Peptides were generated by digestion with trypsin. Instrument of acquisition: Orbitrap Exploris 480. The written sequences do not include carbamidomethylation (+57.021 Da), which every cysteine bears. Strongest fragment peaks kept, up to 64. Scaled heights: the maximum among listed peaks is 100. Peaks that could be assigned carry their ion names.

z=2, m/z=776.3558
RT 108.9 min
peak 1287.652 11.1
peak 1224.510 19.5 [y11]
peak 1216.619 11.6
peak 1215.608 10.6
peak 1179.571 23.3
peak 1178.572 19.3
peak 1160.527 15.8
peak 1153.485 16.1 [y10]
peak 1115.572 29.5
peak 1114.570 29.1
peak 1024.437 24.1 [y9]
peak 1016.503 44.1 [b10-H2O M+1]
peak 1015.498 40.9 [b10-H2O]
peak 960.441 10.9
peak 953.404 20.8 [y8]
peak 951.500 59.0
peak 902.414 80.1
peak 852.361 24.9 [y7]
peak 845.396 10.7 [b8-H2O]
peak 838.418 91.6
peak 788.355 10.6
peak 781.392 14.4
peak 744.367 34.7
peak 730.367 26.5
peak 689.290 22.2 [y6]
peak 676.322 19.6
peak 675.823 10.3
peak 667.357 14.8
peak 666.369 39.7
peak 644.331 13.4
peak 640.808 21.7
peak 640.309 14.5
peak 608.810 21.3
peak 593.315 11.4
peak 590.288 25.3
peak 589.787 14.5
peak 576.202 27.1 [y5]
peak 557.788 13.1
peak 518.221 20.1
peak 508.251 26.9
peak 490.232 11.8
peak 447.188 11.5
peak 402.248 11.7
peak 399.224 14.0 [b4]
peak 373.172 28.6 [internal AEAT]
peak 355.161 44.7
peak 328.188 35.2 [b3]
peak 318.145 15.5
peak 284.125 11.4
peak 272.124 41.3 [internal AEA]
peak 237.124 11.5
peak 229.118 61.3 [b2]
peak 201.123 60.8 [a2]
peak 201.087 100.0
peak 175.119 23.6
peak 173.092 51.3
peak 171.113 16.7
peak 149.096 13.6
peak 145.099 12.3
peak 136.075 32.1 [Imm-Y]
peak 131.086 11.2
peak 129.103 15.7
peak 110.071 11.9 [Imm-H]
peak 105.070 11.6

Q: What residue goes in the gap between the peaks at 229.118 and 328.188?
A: The difference is 99.070, which corresponds to valine (V), residue mass 99.068.

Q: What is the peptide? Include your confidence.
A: DIVAEATYLGDH(+15.99)TM
Estimated probability: 85%
Runners-up: DIVAEATYLGDHTM(+15.99) 15%

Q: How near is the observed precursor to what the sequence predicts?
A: From the calculated m/z, 776.3534, an error of +3.1 ppm follows.

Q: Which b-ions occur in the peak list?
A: b2, b3 and b4.